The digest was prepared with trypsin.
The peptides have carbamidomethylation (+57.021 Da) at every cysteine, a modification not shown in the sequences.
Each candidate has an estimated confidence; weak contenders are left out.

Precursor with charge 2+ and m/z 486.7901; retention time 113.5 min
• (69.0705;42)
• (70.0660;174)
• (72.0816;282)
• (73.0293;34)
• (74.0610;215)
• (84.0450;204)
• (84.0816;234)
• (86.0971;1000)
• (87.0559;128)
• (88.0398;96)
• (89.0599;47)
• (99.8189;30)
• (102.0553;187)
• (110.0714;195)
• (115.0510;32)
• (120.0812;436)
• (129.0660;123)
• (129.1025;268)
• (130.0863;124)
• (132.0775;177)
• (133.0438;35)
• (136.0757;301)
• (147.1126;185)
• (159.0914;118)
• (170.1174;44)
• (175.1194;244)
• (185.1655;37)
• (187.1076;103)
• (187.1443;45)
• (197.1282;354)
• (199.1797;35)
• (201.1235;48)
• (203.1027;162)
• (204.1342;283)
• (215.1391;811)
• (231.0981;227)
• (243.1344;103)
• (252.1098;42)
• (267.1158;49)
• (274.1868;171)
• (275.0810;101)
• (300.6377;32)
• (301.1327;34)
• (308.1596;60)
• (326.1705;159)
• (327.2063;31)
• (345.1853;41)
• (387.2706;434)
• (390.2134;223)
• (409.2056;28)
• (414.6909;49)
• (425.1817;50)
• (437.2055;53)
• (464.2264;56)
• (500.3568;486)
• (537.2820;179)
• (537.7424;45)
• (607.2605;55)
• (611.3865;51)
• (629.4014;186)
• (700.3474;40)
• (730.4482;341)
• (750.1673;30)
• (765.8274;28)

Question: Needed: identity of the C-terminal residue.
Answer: R, that is, arginine.

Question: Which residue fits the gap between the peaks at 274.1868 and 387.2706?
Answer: The distance between the peaks is 113.0838, which fits the residue mass of leucine or isoleucine (L/I), 113.0841.

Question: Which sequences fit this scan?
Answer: EITEILVR, probability 99%

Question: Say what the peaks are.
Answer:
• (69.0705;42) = unknown
• (70.0660;174) = unknown
• (72.0816;282) = V immonium
• (73.0293;34) = unknown
• (74.0610;215) = T immonium
• (84.0450;204) = E-18 immonium
• (84.0816;234) = unknown
• (86.0971;1000) = L/I immonium
• (87.0559;128) = unknown
• (88.0398;96) = unknown
• (89.0599;47) = unknown
• (99.8189;30) = unknown
• (102.0553;187) = a1
• (110.0714;195) = unknown
• (115.0510;32) = unknown
• (120.0812;436) = unknown
• (129.0660;123) = unknown
• (129.1025;268) = unknown
• (130.0863;124) = unknown
• (132.0775;177) = unknown
• (133.0438;35) = unknown
• (136.0757;301) = unknown
• (147.1126;185) = unknown
• (159.0914;118) = unknown
• (170.1174;44) = unknown
• (175.1194;244) = y1
• (185.1655;37) = unknown
• (187.1076;103) = unknown
• (187.1443;45) = unknown
• (197.1282;354) = unknown
• (199.1797;35) = unknown
• (201.1235;48) = unknown
• (203.1027;162) = int. TE-28
• (204.1342;283) = unknown
• (215.1391;811) = a2
• (231.0981;227) = int. TE
• (243.1344;103) = b2
• (252.1098;42) = unknown
• (267.1158;49) = unknown
• (274.1868;171) = y2
• (275.0810;101) = unknown
• (300.6377;32) = unknown
• (301.1327;34) = unknown
• (308.1596;60) = unknown
• (326.1705;159) = b3-18
• (327.2063;31) = unknown
• (345.1853;41) = unknown
• (387.2706;434) = y3
• (390.2134;223) = unknown
• (409.2056;28) = unknown
• (414.6909;49) = unknown
• (425.1817;50) = unknown
• (437.2055;53) = unknown
• (464.2264;56) = unknown
• (500.3568;486) = y4
• (537.2820;179) = unknown
• (537.7424;45) = unknown
• (607.2605;55) = unknown
• (611.3865;51) = y5-18
• (629.4014;186) = y5
• (700.3474;40) = unknown
• (730.4482;341) = y6
• (750.1673;30) = unknown
• (765.8274;28) = unknown

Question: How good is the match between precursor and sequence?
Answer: Theory gives m/z 486.7898; the error is then +0.5 ppm.

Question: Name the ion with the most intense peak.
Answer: Ion: L/I immonium. m/z: 86.0971. Corresponds to the immonium ion of leucine or isoleucine.

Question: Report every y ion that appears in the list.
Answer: y1, y2, y3, y4, y5 and y6.